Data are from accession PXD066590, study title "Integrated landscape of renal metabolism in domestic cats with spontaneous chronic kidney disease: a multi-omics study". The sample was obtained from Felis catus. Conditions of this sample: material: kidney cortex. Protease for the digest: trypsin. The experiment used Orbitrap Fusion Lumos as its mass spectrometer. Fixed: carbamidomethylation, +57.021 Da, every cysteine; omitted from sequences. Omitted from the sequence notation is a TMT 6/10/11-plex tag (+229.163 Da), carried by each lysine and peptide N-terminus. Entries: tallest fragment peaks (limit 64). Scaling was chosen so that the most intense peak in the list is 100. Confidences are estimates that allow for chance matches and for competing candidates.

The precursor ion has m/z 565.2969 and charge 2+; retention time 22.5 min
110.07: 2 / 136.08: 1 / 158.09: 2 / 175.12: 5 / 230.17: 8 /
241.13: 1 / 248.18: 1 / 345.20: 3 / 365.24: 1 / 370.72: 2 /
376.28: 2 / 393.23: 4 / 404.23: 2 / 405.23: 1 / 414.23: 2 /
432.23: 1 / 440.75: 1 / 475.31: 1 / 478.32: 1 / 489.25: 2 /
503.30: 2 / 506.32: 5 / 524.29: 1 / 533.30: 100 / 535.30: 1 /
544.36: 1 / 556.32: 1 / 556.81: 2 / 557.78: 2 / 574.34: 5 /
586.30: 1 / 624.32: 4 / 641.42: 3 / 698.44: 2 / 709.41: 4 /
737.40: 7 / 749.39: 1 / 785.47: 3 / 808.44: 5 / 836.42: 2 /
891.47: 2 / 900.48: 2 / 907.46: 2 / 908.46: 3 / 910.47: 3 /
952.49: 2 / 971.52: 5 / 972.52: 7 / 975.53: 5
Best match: SSVAYAM(ox)R (probable)
Formula: C45[13C]4H81N12[15N]O15S
Precursor mass error: -0.7 ppm
Bonds covered: 6 of 7
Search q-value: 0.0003
Precursor neutral mass: 1128.579 Da
Order not fixed by the main ion series: S1-S2
Fragment annotation: Y immonium (136.08) | y1-NH3 (158.09) | y1 (175.12) | tag ion (230.17) | b2 (404.23) | a3 (475.31) | b3 (503.30) | precursor-CH4SO 2+ (533.30) | b4 (574.34) | a5 (709.41) | b5 (737.40) | y7-CH4SO (749.39) | b6 (808.44) | b7-CH4SO (891.47)